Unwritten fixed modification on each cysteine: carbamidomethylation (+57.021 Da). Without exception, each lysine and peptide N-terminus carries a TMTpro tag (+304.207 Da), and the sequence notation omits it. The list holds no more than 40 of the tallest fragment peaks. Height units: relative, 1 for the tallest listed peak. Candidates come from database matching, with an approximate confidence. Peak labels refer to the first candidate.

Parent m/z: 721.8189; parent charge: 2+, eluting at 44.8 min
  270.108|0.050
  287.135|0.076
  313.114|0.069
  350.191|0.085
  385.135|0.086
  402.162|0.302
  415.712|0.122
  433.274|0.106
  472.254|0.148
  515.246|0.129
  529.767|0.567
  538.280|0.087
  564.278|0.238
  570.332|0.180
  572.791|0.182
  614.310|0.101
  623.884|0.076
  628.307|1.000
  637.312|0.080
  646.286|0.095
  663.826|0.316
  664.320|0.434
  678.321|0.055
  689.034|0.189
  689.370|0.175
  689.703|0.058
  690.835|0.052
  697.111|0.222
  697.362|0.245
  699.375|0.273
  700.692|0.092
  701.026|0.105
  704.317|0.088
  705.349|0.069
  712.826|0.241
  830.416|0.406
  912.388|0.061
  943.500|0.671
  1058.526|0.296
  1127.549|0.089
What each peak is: b8-98^2+ at 628.307, b5 at 943.500, b6^2+ at 529.767, b4 at 830.416, y4-98 at 402.162, b6 at 1058.526, b3 at 699.375, b7-98^2+ at 564.278, b2 at 570.332, b5^2+ at 472.254, y5-98 at 515.246, b4^2+ at 415.712, b1 at 433.274, y6-98 at 646.286, b7-98 at 1127.549, y3-98 at 287.135, y8-98 at 912.388
Putative peptide: QHEMLDS[+79.9663]QA (99%)
Mods: phosphorylation on S7; Theoretical neutral mass: 1441.6233 Da; Matched intensity: 60%; Observed mass: 1441.623 Da

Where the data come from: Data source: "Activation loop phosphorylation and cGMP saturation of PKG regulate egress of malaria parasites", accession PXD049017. The specimen is from Plasmodium falciparum 3D7. Experimental condition: strain: 3D7; material: schizonts; treatment: compound 2 for 2 h then washout for 15 min; extract: phosphopeptides (SMOAC TiO2 and Fe-NTA), high pH reversed-phase fraction; tmt mix: PKG-GFP control, pkg T695A and pkg T695E lines (rapamycin treated), 3 biological x 2 technical replicates; fraction: 4. Peptides were produced with trypsin as the protease. The spectra come from Orbitrap Eclipse, and fragmentation was by CID.